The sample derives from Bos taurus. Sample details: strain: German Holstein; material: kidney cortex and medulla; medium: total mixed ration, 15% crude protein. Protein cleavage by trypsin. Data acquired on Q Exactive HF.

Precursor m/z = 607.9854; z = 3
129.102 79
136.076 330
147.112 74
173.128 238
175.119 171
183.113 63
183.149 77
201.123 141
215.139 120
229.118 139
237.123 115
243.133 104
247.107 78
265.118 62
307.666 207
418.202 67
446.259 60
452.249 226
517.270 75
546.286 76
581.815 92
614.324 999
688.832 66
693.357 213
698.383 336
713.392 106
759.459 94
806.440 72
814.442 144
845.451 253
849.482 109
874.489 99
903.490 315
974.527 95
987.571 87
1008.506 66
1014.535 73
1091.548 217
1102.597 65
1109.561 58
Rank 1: VRDVLDFYTVPVQDR (confidence 99%)
Molecular formula: C82H128N22O25; Calculated mass: 1820.9421 Da; Error: -4.2 ppm; Bonds covered: 8 of 14; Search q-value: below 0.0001; Measured neutral mass: 1820.934 Da
Annotated peaks: 175.119 y1, 418.202 y3, 517.270 y4, 614.324 y5, 307.666 y5 2+, 713.392 y6, 814.442 y7, 698.383 b6, 845.451 b7, 1008.506 b8, 1109.561 b9, 1091.548 b9-H2O, 173.128 internal-TV-CO, 183.113 internal-TV-H2O, 201.123 internal-TV, 229.118 internal-LD, 237.123 internal-YT-CO, 247.107 internal-YT-H2O, 265.118 internal-YT, 136.076 imm Y
Likely interfering peptide: ELAPLFEELR, charge 2, m/z 608.83; its peaks: 243.133 b2, 546.286 y4, 693.357 y5, 806.440 y6, 903.490 y7, 974.527 y8